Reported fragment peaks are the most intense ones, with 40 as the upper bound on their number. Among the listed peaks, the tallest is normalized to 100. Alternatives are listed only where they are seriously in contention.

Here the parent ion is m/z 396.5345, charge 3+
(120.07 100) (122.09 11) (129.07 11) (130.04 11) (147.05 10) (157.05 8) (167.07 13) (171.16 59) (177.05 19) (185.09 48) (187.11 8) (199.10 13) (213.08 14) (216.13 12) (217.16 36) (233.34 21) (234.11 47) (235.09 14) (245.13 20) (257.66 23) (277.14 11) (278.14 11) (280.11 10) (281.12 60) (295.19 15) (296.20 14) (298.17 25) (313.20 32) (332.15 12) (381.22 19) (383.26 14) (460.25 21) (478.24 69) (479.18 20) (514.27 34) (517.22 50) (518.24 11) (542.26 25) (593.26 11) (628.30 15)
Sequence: MR(+10.01)PFEGFQR(+10.01)
Certainty: 0.99
Mods: a heavy SILAC label on R2 and a heavy SILAC label on R9
Calculated mass: 1186.5820 Da
Explained intensity: 44%
Bonds covered: 6 of 8
Protein: Heterogeneous nuclear ribonucleoprotein U-like protein 1 (HNRNPUL1, Q9BUJ2)
Location: 518-526
Species: Homo sapiens
Neutral mass: 1186.582 Da
Order not shown by the fragments: M1-R2, P3-F4
Labelled peaks: 120.07 imm(F), 157.05 y2 2+, 167.07 y1-H2O, 185.09 y1, 280.11 b2-H2O, 281.12 b2-NH3, 295.19 y2-H2O, 298.17 b2, 313.20 y2, 460.25 y3, 517.22 y4, 518.24 y4 13C, 542.26 b4, 628.30 y5-H2O

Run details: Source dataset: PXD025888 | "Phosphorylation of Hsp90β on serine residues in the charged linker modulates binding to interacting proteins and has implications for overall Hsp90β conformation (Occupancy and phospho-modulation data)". Species: Homo sapiens. Instrument = Orbitrap Fusion. Fragment m/z values are accurate only to about 0.5.